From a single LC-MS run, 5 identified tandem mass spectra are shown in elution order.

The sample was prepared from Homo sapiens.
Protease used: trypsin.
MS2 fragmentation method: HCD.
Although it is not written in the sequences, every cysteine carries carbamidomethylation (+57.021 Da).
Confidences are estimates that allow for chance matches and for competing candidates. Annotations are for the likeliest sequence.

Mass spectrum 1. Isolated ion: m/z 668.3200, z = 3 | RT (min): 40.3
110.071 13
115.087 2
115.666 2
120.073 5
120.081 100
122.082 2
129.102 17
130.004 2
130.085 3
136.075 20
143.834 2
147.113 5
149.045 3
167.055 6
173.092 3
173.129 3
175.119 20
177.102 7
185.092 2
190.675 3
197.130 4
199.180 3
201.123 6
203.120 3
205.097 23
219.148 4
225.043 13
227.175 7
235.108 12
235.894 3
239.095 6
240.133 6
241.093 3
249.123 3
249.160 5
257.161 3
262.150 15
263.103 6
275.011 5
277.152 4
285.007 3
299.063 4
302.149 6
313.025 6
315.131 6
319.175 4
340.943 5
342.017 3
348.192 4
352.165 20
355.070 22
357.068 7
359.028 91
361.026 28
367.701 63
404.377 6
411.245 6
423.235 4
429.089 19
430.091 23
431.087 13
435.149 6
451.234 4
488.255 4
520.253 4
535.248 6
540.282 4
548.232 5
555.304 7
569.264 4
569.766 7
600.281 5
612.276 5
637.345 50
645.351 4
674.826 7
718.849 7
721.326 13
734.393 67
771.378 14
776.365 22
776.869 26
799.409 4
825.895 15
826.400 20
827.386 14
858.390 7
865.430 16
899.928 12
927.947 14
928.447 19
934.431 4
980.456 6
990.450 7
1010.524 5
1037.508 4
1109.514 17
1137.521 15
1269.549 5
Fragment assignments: 175.119 y1, 411.245 y3, 540.282 y4, 637.345 y5, 319.175 y5 2+, 734.393 y6, 367.701 y6 2+, 865.430 y7, 980.456 y8, 1109.514 y9, 718.849 y12 2+, 776.365 y13 2+, 825.895 y14 2+, 927.947 y16 2+, 205.097 b2, 352.165 b3, 451.234 b4, 1137.521 b10, 569.264 b10 2+, 257.161 y2-NH3, 674.826 y11-NH3 2+, 177.102 a2, 315.131 internal DAQ, 110.071 imm(H), 120.081 imm(F), 569.766 b10 2+ isotope, 776.869 y13 2+ isotope, 826.400 y14 2+ isotope, 928.447 y16 2+ isotope
Peptide: FGFVDAQKEDMPPEHVR with an M+1 precursor
Reliability: fairly confident
Modified residues: none
Explained intensity: 51%
Cleavages seen: 13 of 16
Protein: Pre-mRNA-processing-splicing factor 8 (PRPF8, Q6P2Q9)
Species: Homo sapiens

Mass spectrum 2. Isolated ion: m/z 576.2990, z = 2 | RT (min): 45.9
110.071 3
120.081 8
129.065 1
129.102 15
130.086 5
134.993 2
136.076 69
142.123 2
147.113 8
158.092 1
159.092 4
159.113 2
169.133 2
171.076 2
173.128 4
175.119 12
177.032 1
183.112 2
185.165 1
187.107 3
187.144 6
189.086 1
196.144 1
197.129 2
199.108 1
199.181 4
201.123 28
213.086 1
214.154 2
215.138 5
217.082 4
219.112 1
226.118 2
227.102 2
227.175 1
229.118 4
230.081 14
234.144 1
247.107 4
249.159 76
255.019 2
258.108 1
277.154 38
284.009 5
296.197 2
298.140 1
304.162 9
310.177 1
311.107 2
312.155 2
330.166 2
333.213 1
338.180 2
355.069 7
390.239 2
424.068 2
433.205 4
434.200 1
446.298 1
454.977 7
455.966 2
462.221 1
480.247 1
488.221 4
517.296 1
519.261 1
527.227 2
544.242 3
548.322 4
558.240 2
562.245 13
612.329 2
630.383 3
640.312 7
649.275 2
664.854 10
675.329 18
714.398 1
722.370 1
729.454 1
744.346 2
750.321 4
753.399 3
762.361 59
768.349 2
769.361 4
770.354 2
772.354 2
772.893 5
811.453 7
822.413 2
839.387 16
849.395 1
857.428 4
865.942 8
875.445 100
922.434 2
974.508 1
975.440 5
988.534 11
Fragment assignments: 175.119 y1, 304.162 y2, 433.205 y3, 562.245 y4, 675.329 y5, 762.361 y6, 875.445 y7, 988.534 y8, 277.154 b2, 390.239 b3, 158.092 y1-NH3, 544.242 y4-H2O, 744.346 y6-H2O, 857.428 y7-H2O, 249.159 a2, 173.128 internal LS-CO, 183.112 internal LS-H2O, 199.181 internal LL-CO, 201.123 internal LS, 227.175 internal LL, 312.155 internal SLE-H2O, 330.166 internal SLE, 136.076 imm(Y)
Peptide: YLLSLEEER
Reliability: confident
Modified residues: none
Explained intensity: 65%
Cleavages seen: 8 of 8
Protein: Protein PAT1 homolog 1 (PATL1, Q86TB9)
Species: Homo sapiens

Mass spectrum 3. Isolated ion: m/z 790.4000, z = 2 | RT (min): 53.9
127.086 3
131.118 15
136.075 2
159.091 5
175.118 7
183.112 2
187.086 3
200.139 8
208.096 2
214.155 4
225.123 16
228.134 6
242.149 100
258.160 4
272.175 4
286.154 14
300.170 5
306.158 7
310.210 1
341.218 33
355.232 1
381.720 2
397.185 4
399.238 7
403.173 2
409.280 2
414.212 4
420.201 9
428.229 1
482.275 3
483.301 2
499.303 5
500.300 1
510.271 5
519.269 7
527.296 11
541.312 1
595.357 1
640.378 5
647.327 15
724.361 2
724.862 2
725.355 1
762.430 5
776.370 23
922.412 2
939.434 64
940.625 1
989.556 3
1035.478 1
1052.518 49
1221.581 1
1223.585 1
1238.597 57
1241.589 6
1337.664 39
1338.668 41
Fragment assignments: 175.118 y1, 306.158 y2, 420.201 y3, 519.269 y4, 647.327 y5, 776.370 y6, 939.434 y7, 1052.518 y8, 1238.597 y9, 1337.664 y10, 242.149 b2, 341.218 b3, 527.296 b4, 640.378 b5, 403.173 y3-NH3, 922.412 y7-NH3, 724.361 y11-H2O 2+, 225.123 b2-NH3, 510.271 b4-NH3, 214.155 a2, 499.303 a4, 200.139 internal QV-CO, 228.134 internal QV, 258.160 internal VW-CO, 272.175 internal WL-CO, 286.154 internal VW, 300.170 internal WL, 399.238 internal VWL, 414.212 internal QVW, 136.075 imm(Y), 159.091 imm(W), 724.862 y11-H2O 2+ isotope, 1338.668 y10 isotope
Peptide: IQVWLYEQVNMR with an M+1 precursor
Reliability: fairly confident
Modified residues: none
Explained intensity: 90%
Cleavages seen: 10 of 11
Protein: Small nuclear ribonucleoprotein E (SNRPE, P62304)
Species: Homo sapiens

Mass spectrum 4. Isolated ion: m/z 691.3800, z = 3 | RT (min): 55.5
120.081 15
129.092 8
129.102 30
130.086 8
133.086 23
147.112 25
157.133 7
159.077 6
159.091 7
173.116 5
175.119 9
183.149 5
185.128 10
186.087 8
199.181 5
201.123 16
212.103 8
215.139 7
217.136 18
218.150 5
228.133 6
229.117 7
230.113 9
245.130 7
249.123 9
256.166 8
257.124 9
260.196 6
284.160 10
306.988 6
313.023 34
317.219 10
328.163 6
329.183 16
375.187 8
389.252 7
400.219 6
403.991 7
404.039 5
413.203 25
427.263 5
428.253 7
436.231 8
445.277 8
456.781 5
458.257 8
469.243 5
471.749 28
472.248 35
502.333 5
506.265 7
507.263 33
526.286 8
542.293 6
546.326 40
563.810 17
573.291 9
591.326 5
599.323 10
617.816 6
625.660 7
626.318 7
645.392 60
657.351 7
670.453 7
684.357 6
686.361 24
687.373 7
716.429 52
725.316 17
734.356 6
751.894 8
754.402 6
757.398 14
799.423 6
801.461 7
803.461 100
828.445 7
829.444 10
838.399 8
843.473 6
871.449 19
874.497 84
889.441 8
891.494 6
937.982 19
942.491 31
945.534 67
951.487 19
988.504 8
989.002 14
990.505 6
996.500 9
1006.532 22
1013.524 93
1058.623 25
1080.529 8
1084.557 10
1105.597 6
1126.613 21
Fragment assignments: 147.112 y1, 218.150 y2, 317.219 y3, 445.277 y4, 546.326 y5, 645.392 y6, 716.429 y7, 803.461 y8, 874.497 y9, 945.534 y10, 1058.623 y11, 458.257 b4, 573.291 b5, 686.361 b6, 757.398 b7, 871.449 b8, 436.231 b8 2+, 942.491 b9, 471.749 b9 2+, 1013.524 b10, 507.263 b10 2+, 1126.613 b11, 563.810 b11 2+, 599.323 b12 2+, 129.102 y1-H2O, 130.086 y1-NH3, 201.123 y2-NH3, 427.263 y4-H2O, 428.253 y4-NH3, 996.500 b10-NH3, 754.402 b16-H2O 2+, 157.133 internal IA-CO, 159.077 internal AS, 185.128 internal IA, 186.087 internal AN, 212.103 internal TQ-H2O, 228.133 internal QV, 229.117 internal DI, 230.113 internal TQ, 256.166 internal AAL, 257.124 internal ANA, 328.163 internal ANAA, 329.183 internal VTQ, 400.219 internal AVTQ, 472.248 b9 2+ isotope
Peptide: SKLEDIANAALAASAVTQVAK with an M+1 precursor
Reliability: fairly confident
Modified residues: none
Explained intensity: 66%
Cleavages seen: 17 of 20
Protein: Sec1 family domain-containing protein 1 (SCFD1, Q8WVM8)
Species: Homo sapiens

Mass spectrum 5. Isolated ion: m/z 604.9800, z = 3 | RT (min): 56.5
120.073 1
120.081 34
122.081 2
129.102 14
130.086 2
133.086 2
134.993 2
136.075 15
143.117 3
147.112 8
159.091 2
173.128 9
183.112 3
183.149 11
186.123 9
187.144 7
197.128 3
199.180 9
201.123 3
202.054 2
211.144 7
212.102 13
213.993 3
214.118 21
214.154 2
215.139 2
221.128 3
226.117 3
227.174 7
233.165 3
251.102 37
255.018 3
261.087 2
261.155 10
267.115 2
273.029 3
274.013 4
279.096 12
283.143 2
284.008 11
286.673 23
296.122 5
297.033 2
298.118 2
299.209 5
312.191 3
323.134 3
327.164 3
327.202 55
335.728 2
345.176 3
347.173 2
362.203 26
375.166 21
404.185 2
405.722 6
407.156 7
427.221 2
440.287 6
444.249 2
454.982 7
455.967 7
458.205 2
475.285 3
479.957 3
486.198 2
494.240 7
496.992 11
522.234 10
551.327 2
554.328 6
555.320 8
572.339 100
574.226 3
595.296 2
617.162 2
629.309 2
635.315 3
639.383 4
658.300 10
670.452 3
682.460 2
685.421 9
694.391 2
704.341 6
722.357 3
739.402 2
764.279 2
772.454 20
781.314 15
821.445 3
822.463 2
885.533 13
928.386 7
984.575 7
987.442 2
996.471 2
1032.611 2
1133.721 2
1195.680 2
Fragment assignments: 147.112 y1, 261.155 y2, 362.203 y3, 475.285 y4, 572.339 y5, 286.673 y5 2+, 685.421 y6, 772.454 y7, 885.533 y8, 1032.611 y9, 1195.680 y10, 279.096 b2, 407.156 b3, 781.314 b6, 928.386 b7, 129.102 y1-H2O, 130.086 y1-NH3, 345.176 y3-NH3, 554.328 y5-H2O, 555.320 y5-NH3, 261.087 b2-H2O, 486.198 b4-H2O, 764.279 b6-NH3, 251.102 a2, 173.128 internal LS-CO, 183.112 internal LS-H2O, 183.149 internal IP-CO, 187.144 internal IT-CO, 197.128 internal IT-H2O, 201.123 internal LS, 211.144 internal IP, 212.102 internal PN, 215.139 internal IT, 226.117 internal QP, 312.191 internal PIT, 375.166 internal PNY, 522.234 internal PNYF, 635.315 internal PNYFL, 120.081 imm(F), 136.075 imm(Y)
Peptide: DYQPNYFLSIPITNK
Reliability: fairly confident
Modified residues: none
Explained intensity: 62%
Cleavages seen: 12 of 14
Protein: A-kinase anchor protein 7 isoform gamma (AKAP7, Q9P0M2)
Species: Homo sapiens